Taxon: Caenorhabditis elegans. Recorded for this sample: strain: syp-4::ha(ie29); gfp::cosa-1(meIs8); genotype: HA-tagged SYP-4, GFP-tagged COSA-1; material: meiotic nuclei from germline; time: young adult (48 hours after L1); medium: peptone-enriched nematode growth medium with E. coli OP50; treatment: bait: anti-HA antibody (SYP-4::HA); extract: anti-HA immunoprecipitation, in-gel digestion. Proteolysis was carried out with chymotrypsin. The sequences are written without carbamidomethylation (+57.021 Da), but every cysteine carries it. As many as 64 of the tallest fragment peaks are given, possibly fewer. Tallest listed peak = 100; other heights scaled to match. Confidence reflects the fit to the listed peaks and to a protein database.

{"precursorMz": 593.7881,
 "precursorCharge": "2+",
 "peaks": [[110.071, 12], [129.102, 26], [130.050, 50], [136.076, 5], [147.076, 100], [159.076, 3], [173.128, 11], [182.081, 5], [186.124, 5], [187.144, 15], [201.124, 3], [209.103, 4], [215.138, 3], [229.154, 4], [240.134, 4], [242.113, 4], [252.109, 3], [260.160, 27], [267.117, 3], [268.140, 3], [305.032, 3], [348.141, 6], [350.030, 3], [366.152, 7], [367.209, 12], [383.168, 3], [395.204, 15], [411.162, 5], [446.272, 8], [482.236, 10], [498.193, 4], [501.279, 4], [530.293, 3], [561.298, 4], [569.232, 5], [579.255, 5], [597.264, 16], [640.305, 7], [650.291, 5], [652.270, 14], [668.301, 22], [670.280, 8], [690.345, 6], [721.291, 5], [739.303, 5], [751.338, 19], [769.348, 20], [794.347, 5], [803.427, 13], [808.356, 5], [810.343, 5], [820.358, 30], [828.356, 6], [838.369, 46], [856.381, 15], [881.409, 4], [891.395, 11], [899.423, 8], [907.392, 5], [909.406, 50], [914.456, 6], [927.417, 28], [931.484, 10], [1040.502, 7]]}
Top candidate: VSAHSDATSALQ
Estimated probability: 0.99
Mods: none
Formula: C48H79N15O20
Theoretical neutral mass: 1185.5626 Da
Error: -0.8 ppm
Matched intensity: 64%
Bond coverage: 8 of 11
Measured neutral mass: 1185.562 Da
Peptide ends: one end was not made by the enzyme
Order not fixed by the main ion series: V1-H4
Matched peaks:
147.076  y1+
260.160  y2+
395.204  b4+
482.236  b5+
597.264  b6+
668.301  b7+
769.348  b8+
856.381  b9+
927.417  b10+
1040.502  b11+
130.050  y1-NH3+
240.134  b3-H2O+
579.255  b6-H2O+
650.291  b7-H2O+
751.338  b8-H2O+
838.369  b9-H2O+
909.406  b10-H2O+
367.209  a4+
640.305  a7+
899.423  a10+
159.076  internal-SA
209.103  internal-AH
383.168  internal-SAHS
411.162  internal-AHSD
110.071  imm. H